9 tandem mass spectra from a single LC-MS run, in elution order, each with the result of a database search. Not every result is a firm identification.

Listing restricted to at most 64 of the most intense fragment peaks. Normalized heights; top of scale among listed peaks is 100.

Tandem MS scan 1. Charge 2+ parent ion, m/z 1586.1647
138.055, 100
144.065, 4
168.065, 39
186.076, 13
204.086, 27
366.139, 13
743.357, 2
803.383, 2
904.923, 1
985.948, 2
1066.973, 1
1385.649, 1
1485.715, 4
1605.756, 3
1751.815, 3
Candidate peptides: none found

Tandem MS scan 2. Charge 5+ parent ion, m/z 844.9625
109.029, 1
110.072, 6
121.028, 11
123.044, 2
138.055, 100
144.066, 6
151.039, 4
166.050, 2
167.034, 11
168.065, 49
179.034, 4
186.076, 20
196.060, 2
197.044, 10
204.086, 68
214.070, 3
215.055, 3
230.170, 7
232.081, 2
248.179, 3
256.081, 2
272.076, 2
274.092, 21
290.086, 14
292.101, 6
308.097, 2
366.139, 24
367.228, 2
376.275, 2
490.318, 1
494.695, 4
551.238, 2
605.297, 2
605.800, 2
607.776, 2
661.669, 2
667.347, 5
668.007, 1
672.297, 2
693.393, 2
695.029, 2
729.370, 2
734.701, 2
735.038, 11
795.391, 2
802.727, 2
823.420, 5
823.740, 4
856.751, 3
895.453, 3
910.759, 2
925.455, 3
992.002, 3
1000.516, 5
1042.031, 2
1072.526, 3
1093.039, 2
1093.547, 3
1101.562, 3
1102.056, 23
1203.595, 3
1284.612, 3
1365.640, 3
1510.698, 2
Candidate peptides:
- (+229.16)-HTEQAEFHVSDN(+2220.77)K(+229.16): 90%
Molecular formula: C165[13C]8H272N28[15N]2O90
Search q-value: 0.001
Labelled peaks: 110.072 [imm H], 138.055 [oxonium HexNAc fragment], 144.066 [oxonium HexNAc fragment], 168.065 [oxonium HexNAc-2H2O], 186.076 [oxonium HexNAc-H2O], 204.086 [oxonium HexNAc], 230.170 [tag ion], 274.092 [oxonium NeuAc-H2O], 290.086 [oxonium NeuGc-H2O], 292.101 [oxonium NeuAc], 308.097 [oxonium NeuGc], 366.139 [oxonium HexHexNAc], 367.228 [b1], 376.275 [y1], 490.318 [y2], 605.297 [b8 2+], 605.800 [b8 2+ isotope], 667.347 [Y0 3+], 735.038 [Y1 3+], 802.727 [Y2 3+], 856.751 [Y3 3+], 910.759 [Y4 3+], 925.455 [b6], 1000.516 [Y0 2+], 1072.526 [b7], 1102.056 [Y1 2+], 1203.595 [Y2 2+], 1284.612 [Y3 2+], 1365.640 [Y4 2+], 1510.698 [b11]

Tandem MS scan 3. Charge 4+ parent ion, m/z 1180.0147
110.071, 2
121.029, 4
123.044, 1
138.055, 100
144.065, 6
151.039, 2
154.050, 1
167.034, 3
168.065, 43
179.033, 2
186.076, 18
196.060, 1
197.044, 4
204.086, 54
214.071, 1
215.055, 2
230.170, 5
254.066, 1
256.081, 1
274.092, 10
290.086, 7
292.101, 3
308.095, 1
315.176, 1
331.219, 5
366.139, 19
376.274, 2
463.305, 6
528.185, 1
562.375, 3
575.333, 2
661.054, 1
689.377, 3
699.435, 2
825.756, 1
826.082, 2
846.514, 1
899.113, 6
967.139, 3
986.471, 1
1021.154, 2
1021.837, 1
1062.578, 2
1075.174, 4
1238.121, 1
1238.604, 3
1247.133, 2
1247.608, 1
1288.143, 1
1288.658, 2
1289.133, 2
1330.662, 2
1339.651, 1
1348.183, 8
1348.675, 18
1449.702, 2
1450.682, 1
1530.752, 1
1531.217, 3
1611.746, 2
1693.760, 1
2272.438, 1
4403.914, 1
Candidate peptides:
- (+229.16)-TPFNPNHTYESEFHVSK(+229.16) with an N-glycan of about 2223 Da, composition not settled, taking the precursor as the M+2 isotope peak: 90%
Labelled peaks: 110.071 [imm H], 138.055 [oxonium HexNAc fragment], 144.065 [oxonium HexNAc fragment], 168.065 [oxonium HexNAc-2H2O], 186.076 [oxonium HexNAc-H2O], 204.086 [oxonium HexNAc], 230.170 [tag ion], 331.219 [b1], 366.139 [oxonium HexHexNAc], 376.274 [y1], 463.305 [y2], 528.185 [oxonium Hex2HexNAc], 562.375 [y3], 575.333 [b3], 689.377 [b4], 699.435 [y4], 846.514 [y5], 899.113 [Y1 3+], 1062.578 [y7], 1348.183 [Y1 2+], 1348.675 [Y1 2+ isotope], 1449.702 [Y2 2+], 1530.752 [Y3 2+], 1611.746 [Y4 2+]

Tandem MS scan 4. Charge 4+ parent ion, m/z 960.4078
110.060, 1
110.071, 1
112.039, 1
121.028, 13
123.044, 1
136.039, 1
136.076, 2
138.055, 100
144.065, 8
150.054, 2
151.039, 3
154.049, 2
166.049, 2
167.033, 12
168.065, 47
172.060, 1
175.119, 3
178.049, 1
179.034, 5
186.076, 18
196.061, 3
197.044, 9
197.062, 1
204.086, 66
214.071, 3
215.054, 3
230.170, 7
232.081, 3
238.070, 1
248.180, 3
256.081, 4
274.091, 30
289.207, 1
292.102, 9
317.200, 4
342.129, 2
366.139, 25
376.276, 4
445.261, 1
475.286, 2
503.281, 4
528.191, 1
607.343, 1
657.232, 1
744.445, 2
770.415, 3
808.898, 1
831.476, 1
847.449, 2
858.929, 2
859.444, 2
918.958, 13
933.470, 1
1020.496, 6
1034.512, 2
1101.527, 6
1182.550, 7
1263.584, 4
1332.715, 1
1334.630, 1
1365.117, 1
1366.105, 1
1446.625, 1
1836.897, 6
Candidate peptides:
- (+229.16)-SWPAVGN(+2204.77)C(+57.02)SSAIR: 90%
Molecular formula: C151[13C]4H249N26[15N]O82S
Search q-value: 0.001
From protein: Hemopexin (HPX, Q3SZV7)
Labelled peaks: 138.055 [oxonium HexNAc fragment], 144.065 [oxonium HexNAc fragment], 168.065 [oxonium HexNAc-2H2O], 175.119 [y1], 186.076 [oxonium HexNAc-H2O], 204.086 [oxonium HexNAc], 230.170 [tag ion], 274.091 [oxonium NeuAc-H2O], 289.207 [a1], 292.102 [oxonium NeuAc], 317.200 [b1], 366.139 [oxonium HexHexNAc], 475.286 [a2], 503.281 [b2], 528.191 [oxonium Hex2HexNAc], 657.232 [oxonium HexHexNAcNeuAc], 918.958 [Y1 2+], 1020.496 [Y2 2+], 1034.512 [y10], 1101.527 [b8], 1182.550 [Y4 2+], 1263.584 [Y5 2+], 1836.897 [Y1]

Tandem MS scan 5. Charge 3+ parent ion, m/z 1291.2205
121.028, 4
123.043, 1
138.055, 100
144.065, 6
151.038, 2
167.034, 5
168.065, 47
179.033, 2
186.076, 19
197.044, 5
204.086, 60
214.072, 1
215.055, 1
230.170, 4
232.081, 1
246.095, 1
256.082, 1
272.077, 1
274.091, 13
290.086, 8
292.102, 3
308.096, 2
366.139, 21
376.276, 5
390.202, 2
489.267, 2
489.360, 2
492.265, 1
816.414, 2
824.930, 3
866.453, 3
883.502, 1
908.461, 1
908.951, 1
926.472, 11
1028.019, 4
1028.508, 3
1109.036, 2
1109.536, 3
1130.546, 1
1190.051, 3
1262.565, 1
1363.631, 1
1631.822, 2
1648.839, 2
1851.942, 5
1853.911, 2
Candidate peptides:
- (+229.16)-C(+57.02)VYN(+2220.77)C(+57.02)SFIK(+229.16) with an M+2 precursor: 90%
Molecular formula: C152[13C]8H255N21[15N]2O81S2
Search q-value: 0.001
Labelled peaks: 138.055 [oxonium HexNAc fragment], 144.065 [oxonium HexNAc fragment], 168.065 [oxonium HexNAc-2H2O], 186.076 [oxonium HexNAc-H2O], 204.086 [oxonium HexNAc], 230.170 [tag ion], 274.091 [oxonium NeuAc-H2O], 290.086 [oxonium NeuGc-H2O], 292.102 [oxonium NeuAc], 308.096 [oxonium NeuGc], 366.139 [oxonium HexHexNAc], 376.276 [y1], 390.202 [b1], 489.267 [b2], 489.360 [y2], 824.930 [Y0 2+], 866.453 [y5-NH3], 883.502 [y5], 926.472 [Y1 2+], 1028.019 [Y2 2+], 1109.036 [Y3 2+], 1109.536 [Y3 2+ isotope], 1190.051 [Y4 2+], 1648.839 [Y0], 1851.942 [Y1]

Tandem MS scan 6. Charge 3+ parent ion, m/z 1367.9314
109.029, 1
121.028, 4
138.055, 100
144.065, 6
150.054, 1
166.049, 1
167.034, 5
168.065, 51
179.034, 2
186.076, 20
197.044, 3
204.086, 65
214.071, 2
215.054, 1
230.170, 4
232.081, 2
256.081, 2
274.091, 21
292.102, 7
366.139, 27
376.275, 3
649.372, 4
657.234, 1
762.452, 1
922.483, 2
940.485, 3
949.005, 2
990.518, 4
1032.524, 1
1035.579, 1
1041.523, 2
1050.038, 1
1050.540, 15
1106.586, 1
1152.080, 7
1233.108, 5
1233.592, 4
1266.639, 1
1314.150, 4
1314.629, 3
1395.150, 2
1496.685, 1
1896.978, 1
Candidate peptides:
- (+229.16)-N(+2204.77)SSLC(+57.02)ALC(+57.02)IGSEK(+229.16): 90%
Molecular formula: C157[13C]8H275N25[15N]2O87S2
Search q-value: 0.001
From protein: Serotransferrin (TF, Q29443)
Labelled peaks: 138.055 [oxonium HexNAc fragment], 144.065 [oxonium HexNAc fragment], 168.065 [oxonium HexNAc-2H2O], 186.076 [oxonium HexNAc-H2O], 204.086 [oxonium HexNAc], 230.170 [tag ion], 274.091 [oxonium NeuAc-H2O], 292.102 [oxonium NeuAc], 366.139 [oxonium HexHexNAc], 376.275 [y1], 649.372 [y4], 657.234 [oxonium HexHexNAcNeuAc], 762.452 [y5], 922.483 [y6], 949.005 [Y0 2+], 1035.579 [y7], 1050.540 [Y1 2+], 1152.080 [Y2 2+], 1233.108 [Y3 2+], 1266.639 [y9], 1314.150 [Y4 2+], 1395.150 [Y5 2+], 1896.978 [Y0]

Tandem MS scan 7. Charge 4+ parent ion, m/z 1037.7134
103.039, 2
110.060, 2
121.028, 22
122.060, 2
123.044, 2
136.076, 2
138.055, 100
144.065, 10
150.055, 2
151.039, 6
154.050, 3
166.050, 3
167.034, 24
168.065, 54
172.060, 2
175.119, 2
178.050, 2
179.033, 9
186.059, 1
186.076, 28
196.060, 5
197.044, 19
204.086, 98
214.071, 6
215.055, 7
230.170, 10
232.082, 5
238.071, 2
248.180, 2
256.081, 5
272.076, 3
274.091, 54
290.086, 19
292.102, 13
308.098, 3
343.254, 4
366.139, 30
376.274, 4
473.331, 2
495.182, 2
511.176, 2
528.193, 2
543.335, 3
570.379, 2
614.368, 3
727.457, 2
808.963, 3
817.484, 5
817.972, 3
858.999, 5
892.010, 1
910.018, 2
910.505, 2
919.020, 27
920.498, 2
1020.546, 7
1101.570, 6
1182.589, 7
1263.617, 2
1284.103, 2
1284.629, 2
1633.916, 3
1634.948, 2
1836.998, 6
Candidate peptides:
- (+229.16)-LAEALTTSQN(+2511.86)K(+229.16) with an M+2 precursor: 90%
Molecular formula: C160[13C]8H279N23[15N]2O93
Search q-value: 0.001
From protein: Inter-alpha-trypsin inhibitor heavy chain H4 (ITIH4, Q3T052)
Labelled peaks: 138.055 [oxonium HexNAc fragment], 144.065 [oxonium HexNAc fragment], 168.065 [oxonium HexNAc-2H2O], 186.076 [oxonium HexNAc-H2O], 204.086 [oxonium HexNAc], 230.170 [tag ion], 274.091 [oxonium NeuAc-H2O], 290.086 [oxonium NeuGc-H2O], 292.102 [oxonium NeuAc], 308.098 [oxonium NeuGc], 343.254 [b1], 366.139 [oxonium HexHexNAc], 376.274 [y1], 528.193 [oxonium Hex2HexNAc], 543.335 [b3], 614.368 [b4], 727.457 [b5], 817.484 [Y0 2+], 919.020 [Y1 2+], 1020.546 [Y2 2+], 1101.570 [Y3 2+], 1182.589 [Y4 2+], 1263.617 [Y5 2+], 1836.998 [Y1]

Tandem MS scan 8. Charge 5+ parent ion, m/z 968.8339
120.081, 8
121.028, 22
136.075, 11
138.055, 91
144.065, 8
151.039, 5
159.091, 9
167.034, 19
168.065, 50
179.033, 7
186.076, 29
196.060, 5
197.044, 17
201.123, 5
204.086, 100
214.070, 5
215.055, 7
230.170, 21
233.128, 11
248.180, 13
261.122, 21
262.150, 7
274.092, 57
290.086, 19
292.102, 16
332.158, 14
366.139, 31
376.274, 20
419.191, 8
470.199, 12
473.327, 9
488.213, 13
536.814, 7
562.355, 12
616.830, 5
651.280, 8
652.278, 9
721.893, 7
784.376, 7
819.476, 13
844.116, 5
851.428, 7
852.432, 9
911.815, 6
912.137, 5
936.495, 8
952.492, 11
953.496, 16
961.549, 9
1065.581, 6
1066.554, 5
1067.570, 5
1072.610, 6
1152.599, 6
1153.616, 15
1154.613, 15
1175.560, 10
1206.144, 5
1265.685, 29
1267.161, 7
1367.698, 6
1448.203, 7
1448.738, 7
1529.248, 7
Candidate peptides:
- (+229.16)-K(+229.16)LC(+57.02)PDC(+57.02)PLLAPLN(+2511.86)DSR with an M+1 precursor: 90%
Molecular formula: C190[13C]8H326N32[15N]2O99S2
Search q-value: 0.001
From protein: Alpha-2-HS-glycoprotein (AHSG, P12763)
Labelled peaks: 138.055 [oxonium HexNAc fragment], 144.065 [oxonium HexNAc fragment], 168.065 [oxonium HexNAc-2H2O], 186.076 [oxonium HexNAc-H2O], 204.086 [oxonium HexNAc], 230.170 [tag ion], 262.150 [y2], 274.092 [oxonium NeuAc-H2O], 290.086 [oxonium NeuGc-H2O], 292.102 [oxonium NeuAc], 366.139 [oxonium HexHexNAc], 536.814 [b5 2+], 616.830 [b6 2+], 721.893 [b8 2+], 844.116 [Y1 3+], 911.815 [Y2 3+], 1072.610 [b5], 1265.685 [Y1 2+], 1529.248 [Y4 2+]

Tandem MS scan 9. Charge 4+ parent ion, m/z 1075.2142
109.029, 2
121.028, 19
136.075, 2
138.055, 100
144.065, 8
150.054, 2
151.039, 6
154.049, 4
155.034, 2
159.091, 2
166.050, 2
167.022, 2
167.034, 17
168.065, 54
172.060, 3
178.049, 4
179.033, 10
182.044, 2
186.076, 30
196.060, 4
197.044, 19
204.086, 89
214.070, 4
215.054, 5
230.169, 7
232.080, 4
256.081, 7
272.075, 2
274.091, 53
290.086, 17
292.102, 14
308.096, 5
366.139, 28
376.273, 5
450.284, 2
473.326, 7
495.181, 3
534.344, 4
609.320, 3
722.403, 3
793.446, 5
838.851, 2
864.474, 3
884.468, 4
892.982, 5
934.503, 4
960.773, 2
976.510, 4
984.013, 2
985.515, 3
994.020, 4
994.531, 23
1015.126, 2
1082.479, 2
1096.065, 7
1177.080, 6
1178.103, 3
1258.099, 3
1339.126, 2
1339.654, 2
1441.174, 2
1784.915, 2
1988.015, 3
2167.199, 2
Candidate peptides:
- (+229.16)-TFMLAASWN(+2511.86)GTK(+229.16) with an M+1 precursor: 90%
Molecular formula: C171[13C]8H284N24[15N]2O91S
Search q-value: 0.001
Labelled peaks: 138.055 [oxonium HexNAc fragment], 144.065 [oxonium HexNAc fragment], 159.091 [imm W], 168.065 [oxonium HexNAc-2H2O], 186.076 [oxonium HexNAc-H2O], 204.086 [oxonium HexNAc], 230.169 [tag ion], 274.091 [oxonium NeuAc-H2O], 290.086 [oxonium NeuGc-H2O], 292.102 [oxonium NeuAc], 308.096 [oxonium NeuGc], 366.139 [oxonium HexHexNAc], 376.273 [y1], 450.284 [a2], 534.344 [y3], 609.320 [b3], 722.403 [b4], 793.446 [b5], 864.474 [b6], 892.982 [Y0 2+], 994.531 [Y1 2+], 1096.065 [Y2 2+], 1177.080 [Y3 2+], 1339.126 [Y5 2+]

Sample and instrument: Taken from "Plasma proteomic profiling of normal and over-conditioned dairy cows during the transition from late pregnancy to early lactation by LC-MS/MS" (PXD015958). Species: Bos taurus. The study asks how the plasma proteome of dairy cows changes during the transition from late pregnancy to early lactation, and whether it differs between over-conditioned (high body condition score) and normal cows. Plasma from 5 cows per group at days -49, +7 and +21 relative to calving was measured by TMT 10plex quantitative proteomics, with a pooled internal standard in each plex. Experimental condition: strain: Holstein; material: blood plasma. Proteolysis: trypsin. Instrument: Q Exactive Plus.